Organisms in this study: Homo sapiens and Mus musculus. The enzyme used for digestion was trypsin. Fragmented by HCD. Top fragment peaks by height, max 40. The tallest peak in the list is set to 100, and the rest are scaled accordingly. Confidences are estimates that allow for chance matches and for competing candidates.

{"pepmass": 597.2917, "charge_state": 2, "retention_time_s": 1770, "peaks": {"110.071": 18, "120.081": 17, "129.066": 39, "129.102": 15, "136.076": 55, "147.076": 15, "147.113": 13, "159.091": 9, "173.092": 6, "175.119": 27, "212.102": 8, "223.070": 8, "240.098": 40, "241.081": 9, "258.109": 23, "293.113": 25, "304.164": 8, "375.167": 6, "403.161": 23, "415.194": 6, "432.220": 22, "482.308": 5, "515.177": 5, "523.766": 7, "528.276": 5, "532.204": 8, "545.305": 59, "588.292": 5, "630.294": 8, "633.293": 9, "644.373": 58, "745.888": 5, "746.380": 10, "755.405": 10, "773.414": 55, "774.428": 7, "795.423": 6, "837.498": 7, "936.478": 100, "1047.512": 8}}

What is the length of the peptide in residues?
9 amino acid residues.

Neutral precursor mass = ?
A neutral mass of 1192.569 Da follows from (m/z − 1.00728) × 2.

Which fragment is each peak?
175.119 [y1 +R], 304.164 [y2 +E], 432.220 [y3 +Q], 545.305 [y4 +L], 644.373 [y5 +V], 773.414 [y6 +E], 936.478 [y7 +Y], 258.109 [b2 +EQ], 415.194 [y3-NH3], 528.276 [y4-NH3], 755.405 [y6-H2O], 1047.512 [y8-NH3], 523.766 [y8-H2O(2+)], 240.098 [b2-H2O], 241.081 [b2-NH3], 403.161 [b3-H2O], 532.204 [b4-H2O], 588.292 [precursor-H2O(2+)], 293.113 [internal YE], 136.076 [imm Y]

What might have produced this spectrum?
EQYEVLQER
ID confidence: 99%

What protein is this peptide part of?
Microtubule-actin cross-linking factor 1, isoforms 1/2/3/4 (Macf1, Q9QXZ0, Mus musculus), residues 3669 to 3677.

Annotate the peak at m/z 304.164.
The peak at m/z 304.164 is y2: the last 2 residues (ER), charge 1+.

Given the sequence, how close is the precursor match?
Theory gives m/z 597.2935; the error is then -3.0 ppm.

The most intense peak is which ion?
Peak m/z 936.478 -> y7: the last 7 residues (YEVLQER), charge 1+.